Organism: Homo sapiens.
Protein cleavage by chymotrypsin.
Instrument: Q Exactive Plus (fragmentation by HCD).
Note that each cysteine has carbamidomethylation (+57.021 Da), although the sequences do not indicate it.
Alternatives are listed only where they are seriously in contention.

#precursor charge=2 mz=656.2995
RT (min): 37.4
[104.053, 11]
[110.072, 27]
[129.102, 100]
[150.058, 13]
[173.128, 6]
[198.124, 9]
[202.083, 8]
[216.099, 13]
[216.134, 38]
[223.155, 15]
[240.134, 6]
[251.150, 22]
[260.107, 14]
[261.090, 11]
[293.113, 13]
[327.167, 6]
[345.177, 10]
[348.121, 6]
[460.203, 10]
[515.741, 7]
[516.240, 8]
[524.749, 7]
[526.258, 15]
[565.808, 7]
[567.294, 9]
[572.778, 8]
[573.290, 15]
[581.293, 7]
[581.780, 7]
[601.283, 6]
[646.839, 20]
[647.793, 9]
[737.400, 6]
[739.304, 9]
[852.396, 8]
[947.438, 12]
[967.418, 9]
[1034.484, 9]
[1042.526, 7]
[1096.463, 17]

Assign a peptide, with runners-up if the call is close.
SKEDLKDMSQM - 0.99

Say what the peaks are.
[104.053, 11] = imm(M)
[110.072, 27] = ?
[129.102, 100] = ?
[150.058, 13] = y1
[173.128, 6] = ?
[198.124, 9] = b2-H2O
[202.083, 8] = ?
[216.099, 13] = internal SQ
[216.134, 38] = b2
[223.155, 15] = ?
[240.134, 6] = ?
[251.150, 22] = ?
[260.107, 14] = y2-H2O
[261.090, 11] = y2-NH3
[293.113, 13] = ?
[327.167, 6] = b3-H2O
[345.177, 10] = b3
[348.121, 6] = y3-NH3
[460.203, 10] = b4
[515.741, 7] = ?
[516.240, 8] = ?
[524.749, 7] = ?
[526.258, 15] = ?
[565.808, 7] = ?
[567.294, 9] = ?
[572.778, 8] = ?
[573.290, 15] = b5
[581.293, 7] = ?
[581.780, 7] = b10²⁺
[601.283, 6] = ?
[646.839, 20] = ?
[647.793, 9] = prec-NH3²⁺
[737.400, 6] = ?
[739.304, 9] = y6
[852.396, 8] = y7
[947.438, 12] = ?
[967.418, 9] = y8
[1034.484, 9] = b9
[1042.526, 7] = ?
[1096.463, 17] = y9